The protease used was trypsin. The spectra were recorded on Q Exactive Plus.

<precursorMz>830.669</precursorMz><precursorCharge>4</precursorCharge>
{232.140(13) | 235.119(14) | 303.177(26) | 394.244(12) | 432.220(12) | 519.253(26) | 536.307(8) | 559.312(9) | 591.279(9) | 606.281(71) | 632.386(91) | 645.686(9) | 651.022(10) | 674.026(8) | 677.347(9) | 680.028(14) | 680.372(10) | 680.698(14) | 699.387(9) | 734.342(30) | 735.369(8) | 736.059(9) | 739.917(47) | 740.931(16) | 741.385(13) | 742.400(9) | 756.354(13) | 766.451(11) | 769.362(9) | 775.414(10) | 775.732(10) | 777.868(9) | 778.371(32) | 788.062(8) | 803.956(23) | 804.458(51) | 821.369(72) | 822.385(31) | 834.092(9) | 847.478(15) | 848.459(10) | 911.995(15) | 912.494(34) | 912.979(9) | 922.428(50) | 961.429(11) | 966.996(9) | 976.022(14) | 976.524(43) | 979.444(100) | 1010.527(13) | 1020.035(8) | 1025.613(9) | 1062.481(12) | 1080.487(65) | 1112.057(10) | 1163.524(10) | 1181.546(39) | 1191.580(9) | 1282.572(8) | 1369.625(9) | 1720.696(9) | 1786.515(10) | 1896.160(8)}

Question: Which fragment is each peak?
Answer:
- y2, 232.140
- y3, 303.177
- y4, 432.220
- y5, 519.253
- y6, 606.281
- y7, 734.342
- y8, 821.369
- y9, 922.428
- y10, 979.444
- y11, 1080.487
- y12, 1181.546
- y12^2, 591.279
- y13, 1282.572
- y14, 1369.625
- b6, 632.386
- b10, 1025.613
- b15^2, 739.917
- b17^2, 803.956
- b17^3, 536.307
- b18^2, 847.478
- b19^2, 911.995
- b20^2, 976.022
- b20^3, 651.022
- b21^3, 680.028
- y10-18, 961.429
- y11-18, 1062.481
- y12-18, 1163.524
- b21-18^2, 1010.527
- b23-17^2, 1112.057
- int PH, 235.119
- int PPAK, 394.244

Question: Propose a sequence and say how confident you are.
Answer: LGKPHVPPAKPADAVGASEQSTTTGTSQSSEAGR, near certain, 99%

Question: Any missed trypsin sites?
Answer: No missed cleavages.

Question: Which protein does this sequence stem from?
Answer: Serine aminopeptidase S33 domain-containing protein (TGGT1_286580, S7UP07), residues 223 to 256.

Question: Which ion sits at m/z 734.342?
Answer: The annotation at m/z 734.342 is y7, which stands for the last 7 residues (QSSEAGR), charge 1+.